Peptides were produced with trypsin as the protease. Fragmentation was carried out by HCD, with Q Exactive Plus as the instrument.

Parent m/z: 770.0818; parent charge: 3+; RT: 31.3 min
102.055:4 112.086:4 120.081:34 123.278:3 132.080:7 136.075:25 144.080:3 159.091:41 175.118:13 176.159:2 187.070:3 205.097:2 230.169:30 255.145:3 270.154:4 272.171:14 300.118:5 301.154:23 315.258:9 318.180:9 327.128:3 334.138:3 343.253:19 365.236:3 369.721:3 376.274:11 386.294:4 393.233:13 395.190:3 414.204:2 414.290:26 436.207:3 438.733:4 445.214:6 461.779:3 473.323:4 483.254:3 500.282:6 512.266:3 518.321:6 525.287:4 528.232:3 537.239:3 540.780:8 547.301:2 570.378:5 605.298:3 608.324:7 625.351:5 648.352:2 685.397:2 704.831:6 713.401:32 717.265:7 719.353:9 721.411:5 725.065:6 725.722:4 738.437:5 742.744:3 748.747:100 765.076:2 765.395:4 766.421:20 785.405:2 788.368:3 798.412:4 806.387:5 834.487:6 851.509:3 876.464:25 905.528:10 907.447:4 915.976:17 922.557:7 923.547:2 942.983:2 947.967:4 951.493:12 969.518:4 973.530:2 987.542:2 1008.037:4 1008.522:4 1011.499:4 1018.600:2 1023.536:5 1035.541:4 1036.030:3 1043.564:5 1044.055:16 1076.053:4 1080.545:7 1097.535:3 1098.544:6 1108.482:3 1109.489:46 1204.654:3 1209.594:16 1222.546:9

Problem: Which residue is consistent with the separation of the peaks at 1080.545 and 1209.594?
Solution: The observed gap, 129.049, agrees with the residue mass of glutamate (E), 129.043.

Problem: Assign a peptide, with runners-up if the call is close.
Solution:
1. [TMT6plex]-LAPSDYFGEIALLM[Oxidation]NRPR: secure, 99%

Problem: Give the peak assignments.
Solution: 102.055 = E immonium, 112.086 = R-NH3 immonium, 120.081 = F immonium, 136.075 = Y immonium, 175.118 = y1, 230.169 = cleaved tag, 255.145 = y2-NH3, 272.171 = y2, 300.118 = int. PSD, 315.258 = a1, 334.138 = int. FGE, 343.253 = b1, 386.294 = a2, 414.290 = b2, 525.287 = y4-NH3, 625.351 = y5-CH4SO, 713.401 = b5, 738.437 = y6-CH4SO, 748.747 = parent-CH4SO+++, 766.421 = y13-CH4SO++, 785.405 = y6-NH3, 798.412 = y13++, 876.464 = b6, 915.976 = y16-CH4SO++, 922.557 = y8-CH4SO, 947.967 = y16++, 969.518 = y8-NH3, 1023.536 = b7, 1080.545 = b8, 1209.594 = b9

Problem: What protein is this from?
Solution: cAMP-dependent protein kinase type I-alpha regulatory subunit (PRKAR1A, Q5ZM91), residues 319 to 336.

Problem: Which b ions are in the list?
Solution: b1, b2, b5, b6, b7, b8 and b9.

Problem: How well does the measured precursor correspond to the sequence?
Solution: Theoretical m/z = 770.0822, thus error = -0.5 ppm.

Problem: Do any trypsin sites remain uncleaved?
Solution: No.